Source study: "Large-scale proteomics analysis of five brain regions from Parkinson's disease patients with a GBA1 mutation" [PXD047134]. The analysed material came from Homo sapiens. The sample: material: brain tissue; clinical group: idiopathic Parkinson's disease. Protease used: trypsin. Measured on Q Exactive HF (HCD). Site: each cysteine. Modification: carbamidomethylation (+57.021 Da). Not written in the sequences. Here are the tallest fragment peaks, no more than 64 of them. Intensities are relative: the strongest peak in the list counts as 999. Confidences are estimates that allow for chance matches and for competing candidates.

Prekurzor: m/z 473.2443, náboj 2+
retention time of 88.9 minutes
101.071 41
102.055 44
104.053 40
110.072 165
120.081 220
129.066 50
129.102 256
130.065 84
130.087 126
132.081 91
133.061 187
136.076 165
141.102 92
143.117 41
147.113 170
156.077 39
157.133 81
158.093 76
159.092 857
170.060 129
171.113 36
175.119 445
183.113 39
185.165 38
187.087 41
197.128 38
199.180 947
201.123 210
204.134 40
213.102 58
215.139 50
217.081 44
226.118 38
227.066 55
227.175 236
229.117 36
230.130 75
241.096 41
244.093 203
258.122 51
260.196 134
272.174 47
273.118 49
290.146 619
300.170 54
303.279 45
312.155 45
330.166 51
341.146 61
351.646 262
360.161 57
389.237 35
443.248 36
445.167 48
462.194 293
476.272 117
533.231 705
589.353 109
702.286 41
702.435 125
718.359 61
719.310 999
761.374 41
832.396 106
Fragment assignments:
m/z 175.119: y1+ +R
m/z 290.146: y2+ +D
m/z 462.194: y4+ +GD
m/z 533.231: y5+ +A
m/z 719.310: y6+ +W
m/z 360.161: y6++
m/z 832.396: y7+ +L
m/z 227.175: b2+ +LL
m/z 158.093: y1-NH3+
m/z 273.118: y2-NH3+
m/z 445.167: y4-NH3+
m/z 702.286: y6-NH3+
m/z 351.646: y6-NH3++
m/z 199.180: a2+
m/z 101.071: internal-AG-CO
m/z 129.066: internal-AG
m/z 230.130: internal-WA-CO
m/z 244.093: internal-AGD
m/z 258.122: internal-WA
m/z 272.174: internal-LW-CO
m/z 300.170: internal-LW
m/z 159.092: Imm-W
Rank 1: LLWAGDDR
Probability correct: 99%
Modified residues: none | Intensity explained: 64% | Source protein: WD repeat-containing protein 13 (WDR13, Q9H1Z4) | Residues: 318-325 | Taxon: Homo sapiens